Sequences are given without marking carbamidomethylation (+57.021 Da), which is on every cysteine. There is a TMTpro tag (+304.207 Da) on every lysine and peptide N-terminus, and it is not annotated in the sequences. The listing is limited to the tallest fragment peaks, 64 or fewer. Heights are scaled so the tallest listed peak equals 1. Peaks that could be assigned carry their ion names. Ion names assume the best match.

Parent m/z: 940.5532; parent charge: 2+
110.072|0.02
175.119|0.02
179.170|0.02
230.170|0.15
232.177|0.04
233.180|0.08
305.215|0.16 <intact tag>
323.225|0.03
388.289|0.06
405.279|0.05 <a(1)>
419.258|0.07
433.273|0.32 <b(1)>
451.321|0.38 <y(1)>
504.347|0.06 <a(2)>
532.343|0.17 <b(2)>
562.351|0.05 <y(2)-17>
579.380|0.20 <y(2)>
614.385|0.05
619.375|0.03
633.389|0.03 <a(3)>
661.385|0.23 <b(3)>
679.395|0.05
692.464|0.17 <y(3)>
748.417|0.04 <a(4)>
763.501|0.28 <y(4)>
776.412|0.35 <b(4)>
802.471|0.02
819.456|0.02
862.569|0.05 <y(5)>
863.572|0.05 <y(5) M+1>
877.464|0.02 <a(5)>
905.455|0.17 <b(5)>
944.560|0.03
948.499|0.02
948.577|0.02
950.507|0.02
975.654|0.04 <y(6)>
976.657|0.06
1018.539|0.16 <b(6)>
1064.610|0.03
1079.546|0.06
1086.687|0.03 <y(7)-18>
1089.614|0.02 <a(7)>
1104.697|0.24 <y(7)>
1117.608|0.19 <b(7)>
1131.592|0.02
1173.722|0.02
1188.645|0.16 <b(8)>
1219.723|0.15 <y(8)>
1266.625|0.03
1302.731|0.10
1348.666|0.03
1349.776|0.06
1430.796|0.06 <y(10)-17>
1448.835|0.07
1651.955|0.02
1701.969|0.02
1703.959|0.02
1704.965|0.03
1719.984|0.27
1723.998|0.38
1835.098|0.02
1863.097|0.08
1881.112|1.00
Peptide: QVEDELVALQK
Estimated confidence: 99%
Modified residues: only the fixed ones
Theoretical neutral mass: 1879.0912 Da
Precursor error: +0.4 ppm
Intensity explained: 55%
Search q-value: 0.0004
Source protein: Tropomyosin alpha-1 chain isoform X1 (LOC103049418, A0A9F2R1H3)
Residues: 38-48
Protein's organism: Python bivittatus
Observed mass: 1879.092 Da

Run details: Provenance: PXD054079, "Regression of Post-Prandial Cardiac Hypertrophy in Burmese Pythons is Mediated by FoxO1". In terms of species, the sample is from Python bivittatus. The sample: material: heart ventricle tissue; mixed: pooled feeding timepoints (TMT multiplex). Digestion protease: trypsin. Spectra were acquired on Q Exactive HF-X. Fragment peaks have been charge-reduced to 1+ wherever their charge could be determined.